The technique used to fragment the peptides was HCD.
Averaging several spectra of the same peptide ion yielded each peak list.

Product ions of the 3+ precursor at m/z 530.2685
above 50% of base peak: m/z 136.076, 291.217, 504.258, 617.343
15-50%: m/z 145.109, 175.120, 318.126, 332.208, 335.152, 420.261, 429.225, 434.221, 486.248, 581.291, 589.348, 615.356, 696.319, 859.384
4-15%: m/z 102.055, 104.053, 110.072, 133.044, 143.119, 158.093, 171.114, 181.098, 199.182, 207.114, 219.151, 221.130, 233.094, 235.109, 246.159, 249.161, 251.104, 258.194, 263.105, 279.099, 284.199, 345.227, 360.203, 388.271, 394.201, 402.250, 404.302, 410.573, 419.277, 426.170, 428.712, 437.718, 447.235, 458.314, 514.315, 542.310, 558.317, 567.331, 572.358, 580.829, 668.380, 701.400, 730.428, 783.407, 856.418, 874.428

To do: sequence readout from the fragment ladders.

Charge 3+ and m/z 530.2685 put the neutral mass of the precursor at 1587.784 Da.

Series: y; read from: C-terminus; start: water plus a proton (19.018):
y1 175.120: +156.102 = R
y ion 335.152: +160.032 = possibly C + G
y ion 434.221: +99.069 = V
y ion 581.291: +147.070 = F
y ion 696.319: +115.028 = D
y ion 859.384: +163.065 = Y
Intact peptide (MH+) less the final y ion: 729.41 = residues not identified by this step

b series from the N-terminal end, starting value H+ (1.007):
b1 246.159: +245.152 = T with the terminal +144.10
b2 360.203: +114.044 = N
b3 447.235: +87.032 = S
b4 504.258: +57.023 = G
b5 617.343: +113.085 = L/I
b6 730.428: +113.085 = L/I

These singly charged ions give only part of the sequence: [+144.1021]-TNSGLLYDFV[160.032]R. I and L are not distinguished.

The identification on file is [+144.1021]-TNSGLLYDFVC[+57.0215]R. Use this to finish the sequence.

C[+57.0215] weighs 160.031, for the gap of 160.032.
Calculated mass 1587.784 Da; observed 1587.784 Da.

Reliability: confident
Assigned peaks: imm. C(cam) (133.044); imm. Y (136.076); int(GL-CO) (143.119); intact tag (145.109); y1-NH3 (158.093); int(GL) (171.114); y1 (175.120); int(DF-CO) (235.109); b1 (246.159); int(YD-CO) (251.104); int(DF) (263.105); int(YD) (279.099); int(GLL) (284.199); y2-NH3 (318.126); a2 (332.208); y2 (335.152); b2 (360.203); int(YDF) (426.170); b3-H2O (429.225); y3 (434.221); b3 (447.235); b4-H2O (486.248); b4 (504.258); y4 (581.291); a5 (589.348); b5 (617.343); y5 (696.319); b6 (730.428); y6 (859.384)